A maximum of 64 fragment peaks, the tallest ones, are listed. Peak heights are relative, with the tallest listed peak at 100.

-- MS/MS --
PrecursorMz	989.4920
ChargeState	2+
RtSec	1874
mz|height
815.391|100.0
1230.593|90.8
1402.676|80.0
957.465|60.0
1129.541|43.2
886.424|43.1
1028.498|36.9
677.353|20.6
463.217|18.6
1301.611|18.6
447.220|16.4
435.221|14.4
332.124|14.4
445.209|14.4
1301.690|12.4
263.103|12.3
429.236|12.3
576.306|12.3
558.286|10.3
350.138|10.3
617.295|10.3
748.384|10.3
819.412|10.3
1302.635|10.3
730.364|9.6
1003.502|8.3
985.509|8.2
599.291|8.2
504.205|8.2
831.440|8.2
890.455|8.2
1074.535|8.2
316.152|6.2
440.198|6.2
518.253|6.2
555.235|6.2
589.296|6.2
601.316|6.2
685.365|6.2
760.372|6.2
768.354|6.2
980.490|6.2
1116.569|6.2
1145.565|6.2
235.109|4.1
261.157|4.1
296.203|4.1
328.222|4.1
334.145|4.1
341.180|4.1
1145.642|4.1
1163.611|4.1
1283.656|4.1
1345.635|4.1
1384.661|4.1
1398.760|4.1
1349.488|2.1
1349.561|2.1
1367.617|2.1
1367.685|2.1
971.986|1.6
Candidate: FDSLITATTAAAPEAAADNK - 99%
Modified residues: none; Molecular formula: C85H136N22O32; Monoisotopic mass: 1976.9691 Da; Error: +0.2 ppm; Bonds covered: 15 of 19; Protein: DNA/RNA-binding protein Alba-like protein (CEY00_Acc08978, A0A2R6R977); Location: 108-127; Residues the ladder does not order: F1-D2, P13-E14, A17-D18, N19-K20
Interpreted peaks:
y8 815.391
y13 1230.593
y15 1402.676
y10 957.465
y12 1129.541
y9 886.424
y11 1028.498
b6 677.353
b4 463.217
y14 1301.611
y4 447.220
a4 435.221
b3-H2O 332.124
b4-H2O 445.209
b2 263.103
internal DSLI 429.236
b5 576.306
b5-H2O 558.286
b3 350.138
b7 748.384
b7-H2O 730.364
b10-H2O 1003.502
b8-H2O 831.440
b11-H2O 1074.535
internal DSL 316.152
y5 518.253
y6 589.296
precursor-H2O^2 980.490
b12-H2O 1145.565
a2 235.109
y2 261.157
internal LIT 328.222
b12 1163.611
y15-H2O 1384.661

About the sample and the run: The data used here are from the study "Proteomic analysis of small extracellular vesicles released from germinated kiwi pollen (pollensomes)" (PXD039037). Material from Actinidia chinensis was analysed. Experimental condition: material: extracellular vesicles from pollen; treatment: germinated pollen; medium: germination medium (10% sucrose, boric acid, calcium nitrate). Proteins were cut into peptides with trypsin. Measurements were performed with TripleTOF 6600 as the instrument.